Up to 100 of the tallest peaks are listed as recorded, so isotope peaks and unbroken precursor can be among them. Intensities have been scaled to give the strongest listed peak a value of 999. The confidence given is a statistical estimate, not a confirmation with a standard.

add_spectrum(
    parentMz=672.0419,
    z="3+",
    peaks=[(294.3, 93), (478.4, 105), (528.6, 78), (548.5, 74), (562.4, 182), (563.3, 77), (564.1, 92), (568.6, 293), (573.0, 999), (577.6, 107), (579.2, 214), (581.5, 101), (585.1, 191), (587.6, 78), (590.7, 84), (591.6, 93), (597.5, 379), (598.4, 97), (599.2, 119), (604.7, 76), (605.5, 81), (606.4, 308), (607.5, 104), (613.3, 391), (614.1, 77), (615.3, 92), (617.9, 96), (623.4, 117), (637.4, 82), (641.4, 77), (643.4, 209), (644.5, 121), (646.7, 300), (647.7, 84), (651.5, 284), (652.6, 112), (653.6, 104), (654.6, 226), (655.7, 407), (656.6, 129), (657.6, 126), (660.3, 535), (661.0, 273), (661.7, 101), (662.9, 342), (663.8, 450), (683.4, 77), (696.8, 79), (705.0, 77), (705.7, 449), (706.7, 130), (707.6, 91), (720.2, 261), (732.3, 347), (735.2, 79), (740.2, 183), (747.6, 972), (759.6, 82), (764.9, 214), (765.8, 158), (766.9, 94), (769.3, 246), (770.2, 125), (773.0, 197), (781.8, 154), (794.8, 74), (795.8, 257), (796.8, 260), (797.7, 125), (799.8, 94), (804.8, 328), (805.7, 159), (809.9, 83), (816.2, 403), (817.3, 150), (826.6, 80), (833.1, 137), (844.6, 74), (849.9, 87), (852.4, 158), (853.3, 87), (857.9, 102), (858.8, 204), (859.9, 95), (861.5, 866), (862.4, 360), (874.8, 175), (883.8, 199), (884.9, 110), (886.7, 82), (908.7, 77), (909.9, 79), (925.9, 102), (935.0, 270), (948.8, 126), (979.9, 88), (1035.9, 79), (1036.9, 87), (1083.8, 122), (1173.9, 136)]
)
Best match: FPHLAVGSVASSGVVQAIFK
Confidence: confident
Modifications: none
Molecular formula: C94H148N24O25
Calculated mass: 2013.1047 Da
Precursor mass error: -0.4 ppm
Cleavages seen: 9 of 19
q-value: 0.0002
Stretches of unproven order: F1-V9, G13-V14, A17-I18
Fragment annotation:
* 294.3 = y2
* 478.4 = y4
* 606.4 = y5
* 705.7 = y6
* 948.8 = y9
* 1035.9 = y10
* 908.7 = b9
* 577.6 = b12++
* 655.7 = b14++
* 705.0 = b15++
* 769.3 = b16++
* 935.0 = b19++
* 844.6 = y8-NH3
* 548.5 = b5-H2O
* 804.8 = b17++ or y7
* 861.5 = y8 or b18++
* 607.5 = y5 isotope
* 706.7 = y6 isotope

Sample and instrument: Sample species: Selaginella moellendorffii. Experimental condition: run type: fraction series; material: green tissue; extract: native protein extract, size exclusion chromatography; fraction: SEC fraction 23. The sample was digested using trypsin. Source instrument: Orbitrap Fusion Lumos. The fragment scans are low resolution (about ±0.5 m/z).